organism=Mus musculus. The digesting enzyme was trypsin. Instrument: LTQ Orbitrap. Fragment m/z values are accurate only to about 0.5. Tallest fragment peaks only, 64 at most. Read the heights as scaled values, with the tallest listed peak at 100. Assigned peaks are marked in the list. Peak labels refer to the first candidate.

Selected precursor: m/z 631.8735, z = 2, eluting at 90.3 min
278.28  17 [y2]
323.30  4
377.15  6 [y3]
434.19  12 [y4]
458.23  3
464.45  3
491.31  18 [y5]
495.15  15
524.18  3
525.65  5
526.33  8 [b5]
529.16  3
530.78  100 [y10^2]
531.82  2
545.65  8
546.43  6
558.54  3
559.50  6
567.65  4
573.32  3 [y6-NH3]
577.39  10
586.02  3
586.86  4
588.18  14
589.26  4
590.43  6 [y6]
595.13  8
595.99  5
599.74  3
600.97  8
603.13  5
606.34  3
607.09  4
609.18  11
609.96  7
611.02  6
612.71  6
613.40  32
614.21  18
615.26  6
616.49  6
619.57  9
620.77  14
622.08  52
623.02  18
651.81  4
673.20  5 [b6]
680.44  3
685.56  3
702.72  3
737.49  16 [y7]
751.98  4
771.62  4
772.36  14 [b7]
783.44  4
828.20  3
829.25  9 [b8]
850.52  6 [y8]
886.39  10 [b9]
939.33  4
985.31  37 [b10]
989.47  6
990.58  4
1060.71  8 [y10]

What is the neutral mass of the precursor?
1261.732 Da, the result of (m/z minus 1.00728) times 2.

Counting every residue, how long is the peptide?
12 residues long.

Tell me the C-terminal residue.
Residue: arginine (R).

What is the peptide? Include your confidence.
AMPLIFVGGVPR(+6.02)
Estimated confidence: 99%

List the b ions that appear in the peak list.
b5, b6, b7, b8, b9 and b10.

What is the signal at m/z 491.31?
The peak at m/z 491.31 belongs to y5, i.e. the last 5 residues (GGVPR), charge 1+.